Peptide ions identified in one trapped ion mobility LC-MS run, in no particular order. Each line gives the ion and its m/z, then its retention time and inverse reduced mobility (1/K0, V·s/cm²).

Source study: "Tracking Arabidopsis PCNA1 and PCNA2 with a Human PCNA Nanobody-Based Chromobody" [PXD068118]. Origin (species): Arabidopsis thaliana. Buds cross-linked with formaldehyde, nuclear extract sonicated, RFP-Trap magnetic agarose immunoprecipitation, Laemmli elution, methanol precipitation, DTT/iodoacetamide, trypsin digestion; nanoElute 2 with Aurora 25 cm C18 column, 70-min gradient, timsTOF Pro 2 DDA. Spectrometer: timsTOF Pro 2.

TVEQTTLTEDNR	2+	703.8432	15.1	0.948
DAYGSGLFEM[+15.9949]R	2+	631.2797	36.3	0.922
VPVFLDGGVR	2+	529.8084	46.3	0.849
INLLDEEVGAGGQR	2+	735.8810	42.9	0.974
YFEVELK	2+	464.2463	41.2	0.842
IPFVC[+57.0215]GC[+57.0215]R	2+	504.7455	32.7	0.831
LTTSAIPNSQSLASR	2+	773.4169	29.7	1.011
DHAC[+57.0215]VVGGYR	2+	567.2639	14.3	0.852
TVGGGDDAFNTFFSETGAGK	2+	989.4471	61.7	1.108
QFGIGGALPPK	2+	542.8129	40.7	0.830
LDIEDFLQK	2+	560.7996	65.4	0.868
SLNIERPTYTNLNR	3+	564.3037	31.3	0.803
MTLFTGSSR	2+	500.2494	31.8	0.808
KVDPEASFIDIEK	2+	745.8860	42.7	0.993
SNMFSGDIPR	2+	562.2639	35.4	0.864
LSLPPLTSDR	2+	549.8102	47.4	0.867
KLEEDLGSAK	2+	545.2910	14.0	0.862
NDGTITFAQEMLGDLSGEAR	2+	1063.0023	76.0	1.187
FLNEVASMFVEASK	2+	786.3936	71.6	1.017
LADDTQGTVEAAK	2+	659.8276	13.9	0.898
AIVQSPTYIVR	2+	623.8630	38.4	0.924
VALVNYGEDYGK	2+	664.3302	31.9	0.955
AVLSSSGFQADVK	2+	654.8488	33.2	0.943
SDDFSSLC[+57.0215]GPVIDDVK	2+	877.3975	53.3	1.068
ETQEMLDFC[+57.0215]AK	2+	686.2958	38.0	0.942
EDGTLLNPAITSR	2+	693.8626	39.0	0.954
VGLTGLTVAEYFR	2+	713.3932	69.6	1.010
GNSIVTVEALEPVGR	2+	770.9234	52.5	1.010
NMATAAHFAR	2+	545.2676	16.1	0.897
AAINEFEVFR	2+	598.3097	54.7	0.879
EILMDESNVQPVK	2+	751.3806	36.0	1.024
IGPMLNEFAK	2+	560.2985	46.2	0.861
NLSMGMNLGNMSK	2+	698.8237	46.1	0.963
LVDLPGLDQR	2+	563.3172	48.0	0.865
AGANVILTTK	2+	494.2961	24.1	0.812
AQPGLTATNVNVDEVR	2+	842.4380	34.2	1.061
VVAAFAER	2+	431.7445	21.7	0.779
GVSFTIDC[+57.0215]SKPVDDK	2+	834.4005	31.7	1.066
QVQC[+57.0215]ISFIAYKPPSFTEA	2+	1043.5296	67.2	1.172
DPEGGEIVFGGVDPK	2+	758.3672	45.7	1.000
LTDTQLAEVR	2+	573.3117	24.8	0.861
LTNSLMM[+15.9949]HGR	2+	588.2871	15.7	0.888
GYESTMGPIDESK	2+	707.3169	23.1	0.949
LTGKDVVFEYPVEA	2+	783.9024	54.3	1.007
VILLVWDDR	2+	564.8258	67.9	0.893
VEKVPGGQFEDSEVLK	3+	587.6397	33.2	0.809
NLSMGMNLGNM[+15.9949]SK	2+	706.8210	35.7	0.975
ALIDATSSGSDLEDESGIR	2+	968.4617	41.6	1.106
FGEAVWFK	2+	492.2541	51.7	0.810
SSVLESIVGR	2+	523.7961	48.6	0.832
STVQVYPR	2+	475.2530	17.7	0.804
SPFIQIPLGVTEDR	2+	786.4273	68.4	1.029
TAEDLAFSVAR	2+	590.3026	39.5	0.870
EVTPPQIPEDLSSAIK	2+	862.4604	59.8	1.041
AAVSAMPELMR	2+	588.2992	43.9	0.870